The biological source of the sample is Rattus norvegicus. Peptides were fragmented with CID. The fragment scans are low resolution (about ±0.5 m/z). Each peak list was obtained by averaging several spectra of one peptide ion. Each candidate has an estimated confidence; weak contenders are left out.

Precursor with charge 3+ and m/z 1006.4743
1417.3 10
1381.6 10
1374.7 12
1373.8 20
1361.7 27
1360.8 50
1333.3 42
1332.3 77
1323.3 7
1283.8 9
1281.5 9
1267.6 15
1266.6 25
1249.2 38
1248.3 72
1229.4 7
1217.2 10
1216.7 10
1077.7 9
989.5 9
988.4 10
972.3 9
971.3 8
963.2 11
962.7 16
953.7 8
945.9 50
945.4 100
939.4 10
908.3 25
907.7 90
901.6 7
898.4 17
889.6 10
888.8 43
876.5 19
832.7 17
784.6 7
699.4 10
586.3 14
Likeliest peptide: ALLGPAPEDDDERAADDGPVDQALGAGEPR (0.99)
Modified residues: none; Monoisotopic mass: 3016.4010 Da; Explained intensity: 64%; From protein: KIF-binding protein (Kifbp, Q4G074); Residues: 48-77; Taxon: Rattus norvegicus; Stretches of unproven order: A1-L2, P7-D9, E12-A14, A15-D16, G18-D21, Q22-A23, G25-E28, P29-R30
Ion assignments: [(586.3, "y6"), (699.4, "y7"), (784.6, "y16^2+"), (832.7, "y24^3+"), (876.5, "b17^2+"), (898.4, "y9"), (907.7, "y27^3+"), (945.4, "y28^3+"), (953.7, "b19^2+ or y19-18^2+"), (962.7, "y19^2+"), (1077.7, "y21^2+"), (1216.7, "b24^2+"), (1248.3, "y24^2+"), (1266.6, "y13"), (1267.6, "y13 13C"), (1283.8, "y25^2+"), (1323.3, "y26-18^2+"), (1332.3, "y26^2+"), (1360.8, "y27^2+"), (1373.8, "b28^2+"), (1381.6, "y14"), (1417.3, "y28^2+")]